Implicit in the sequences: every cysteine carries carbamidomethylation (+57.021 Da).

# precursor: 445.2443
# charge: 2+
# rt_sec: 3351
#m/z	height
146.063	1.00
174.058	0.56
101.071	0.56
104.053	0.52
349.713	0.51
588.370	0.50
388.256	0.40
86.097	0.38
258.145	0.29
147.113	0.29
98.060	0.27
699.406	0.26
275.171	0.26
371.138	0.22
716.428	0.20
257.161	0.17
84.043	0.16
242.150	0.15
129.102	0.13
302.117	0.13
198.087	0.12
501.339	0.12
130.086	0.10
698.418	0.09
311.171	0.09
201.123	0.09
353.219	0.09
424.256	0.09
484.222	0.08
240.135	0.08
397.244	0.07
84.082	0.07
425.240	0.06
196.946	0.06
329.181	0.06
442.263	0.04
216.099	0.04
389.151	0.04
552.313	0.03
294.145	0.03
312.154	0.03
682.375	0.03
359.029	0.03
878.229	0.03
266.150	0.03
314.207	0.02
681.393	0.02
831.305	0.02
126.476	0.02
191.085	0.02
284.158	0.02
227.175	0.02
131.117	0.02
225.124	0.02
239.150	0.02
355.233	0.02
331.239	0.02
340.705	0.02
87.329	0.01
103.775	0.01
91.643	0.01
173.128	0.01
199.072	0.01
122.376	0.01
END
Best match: (ac)-MQSILQK 99%
Modifications: acetylation on the N-terminus
Error: +0.2 ppm
Intensity explained: 86%
Bonds covered: 6 of 6
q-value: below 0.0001
Observed mass: 888.474 Da
Residues the ladder does not order: none
Assignments: 84.043 immonium Q-NH3 | 84.082 immonium K-NH3 | 86.097 immonium L/I | 101.071 immonium Q | 104.053 immonium M | 129.102 y(1)-H2O | 130.086 y(1)-NH3 | 146.063 a(1) | 147.113 y(1) | 173.128 internal-SI-CO | 174.058 b(1) | 198.087 internal-QS-H2O | 201.123 internal-SI | 216.099 internal-QS | 227.175 internal-IL | 242.150 internal-LQ | 257.161 y(2)-H2O | 258.145 y(2)-NH3 | 275.171 y(2) | 302.117 b(2) | 311.171 internal-QSI-H2O | 314.207 internal-SIL | 329.181 internal-QSI | 349.713 y(6)-H2O++ | 355.233 internal-ILQ | 371.138 b(3)-H2O | 388.256 y(3) | 389.151 b(3) | 442.263 internal-QSIL | 484.222 b(4)-H2O | 501.339 y(4) | 588.370 y(5) | 698.418 y(6)-H2O | 699.406 y(6)-NH3 | 716.428 y(6)

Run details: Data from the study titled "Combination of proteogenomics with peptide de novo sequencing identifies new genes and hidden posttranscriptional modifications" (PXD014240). This one is from Sordaria macrospora. Sample conditions: strain: R19027 (wild type); genotype: wild type; genome: PRJNA391581; material: mycelium; time: 7 days; medium: BMM liquid medium; method: trypsin digestion, pH 8. The digesting enzyme was trypsin.